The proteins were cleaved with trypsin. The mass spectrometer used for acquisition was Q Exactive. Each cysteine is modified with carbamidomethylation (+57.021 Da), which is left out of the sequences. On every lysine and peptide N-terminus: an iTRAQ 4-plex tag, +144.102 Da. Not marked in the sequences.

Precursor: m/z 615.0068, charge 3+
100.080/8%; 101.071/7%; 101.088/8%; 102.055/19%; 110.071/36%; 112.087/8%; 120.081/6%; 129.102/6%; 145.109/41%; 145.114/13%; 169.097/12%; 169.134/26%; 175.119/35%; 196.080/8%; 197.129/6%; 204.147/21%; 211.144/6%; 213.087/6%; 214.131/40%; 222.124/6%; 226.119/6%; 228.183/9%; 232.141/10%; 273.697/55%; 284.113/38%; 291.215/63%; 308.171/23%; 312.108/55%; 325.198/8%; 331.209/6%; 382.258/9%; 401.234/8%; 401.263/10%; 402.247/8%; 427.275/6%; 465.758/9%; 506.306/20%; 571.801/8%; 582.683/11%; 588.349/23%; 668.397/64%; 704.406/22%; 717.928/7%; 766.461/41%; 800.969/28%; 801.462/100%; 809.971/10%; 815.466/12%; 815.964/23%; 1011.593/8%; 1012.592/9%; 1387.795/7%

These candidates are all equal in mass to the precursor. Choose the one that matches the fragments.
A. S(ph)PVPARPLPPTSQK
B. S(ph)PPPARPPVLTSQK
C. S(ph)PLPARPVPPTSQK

A: S(ph)PVPARPLPPTSQK.

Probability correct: 99%
Fragment matches: 101.07 -> Q immonium, 112.09 -> R-NH3 immonium, 145.11 -> cleaved tag, 169.10 -> PA internal, 169.13 -> PV-CO internal, 197.13 -> PV internal, 211.14 -> PL internal, 284.11 -> a1, 291.22 -> y1, 312.11 -> b1, 325.20 -> PAR internal, 401.23 -> y6 2+, 401.26 -> y2-H2O, 402.25 -> y2-NH3, 506.31 -> y3, 668.40 -> y11 2+, 704.41 -> y5, 717.93 -> y12 2+, 766.46 -> y13 2+, 801.46 -> y6, 1011.59 -> y8, 1012.59 -> y8 isotope